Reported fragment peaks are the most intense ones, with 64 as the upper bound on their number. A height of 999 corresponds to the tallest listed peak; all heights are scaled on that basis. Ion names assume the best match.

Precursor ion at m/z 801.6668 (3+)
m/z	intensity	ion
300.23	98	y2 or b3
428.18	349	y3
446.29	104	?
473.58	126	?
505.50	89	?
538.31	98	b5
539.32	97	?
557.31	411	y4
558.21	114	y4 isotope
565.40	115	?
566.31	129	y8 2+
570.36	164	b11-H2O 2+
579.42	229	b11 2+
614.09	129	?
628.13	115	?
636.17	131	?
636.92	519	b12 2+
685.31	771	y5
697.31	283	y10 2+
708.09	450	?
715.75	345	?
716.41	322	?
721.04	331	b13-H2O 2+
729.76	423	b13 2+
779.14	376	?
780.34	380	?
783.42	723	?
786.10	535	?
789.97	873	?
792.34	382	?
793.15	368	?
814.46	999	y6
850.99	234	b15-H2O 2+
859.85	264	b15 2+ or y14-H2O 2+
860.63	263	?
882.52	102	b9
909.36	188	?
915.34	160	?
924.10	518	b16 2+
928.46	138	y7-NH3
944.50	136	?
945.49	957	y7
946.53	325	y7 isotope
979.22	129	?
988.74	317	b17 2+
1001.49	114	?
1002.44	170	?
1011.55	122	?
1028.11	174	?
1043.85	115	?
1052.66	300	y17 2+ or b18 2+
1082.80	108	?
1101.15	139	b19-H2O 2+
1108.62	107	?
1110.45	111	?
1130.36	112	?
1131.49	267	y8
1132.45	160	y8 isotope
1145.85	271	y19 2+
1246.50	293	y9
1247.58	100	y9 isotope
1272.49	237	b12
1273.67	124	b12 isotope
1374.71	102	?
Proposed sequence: IGETHEGASQM[+15.9949]DWMEQEQDR[+10.0083] 98%
PTMs: oxidation on M11 and a heavy SILAC label on R20 | Monoisotopic mass: 2401.9779 Da | Mass error: +0.3 ppm | Cleavages seen: 11 of 19 | Source protein: Elongation factor G (fusA, A6QEJ9) | Residues: 40-59 | Protein's organism: Staphylococcus aureus | Order not fixed by the main ion series: G2-H5, E6-S9, Q18-R20

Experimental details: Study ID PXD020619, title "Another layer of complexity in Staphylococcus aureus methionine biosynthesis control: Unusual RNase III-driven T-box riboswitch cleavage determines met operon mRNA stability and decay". Derived from Staphylococcus aureus subsp. aureus str. Newman. Enzyme used for proteolysis: trypsin. The fragment scans are low resolution (about ±0.5 m/z).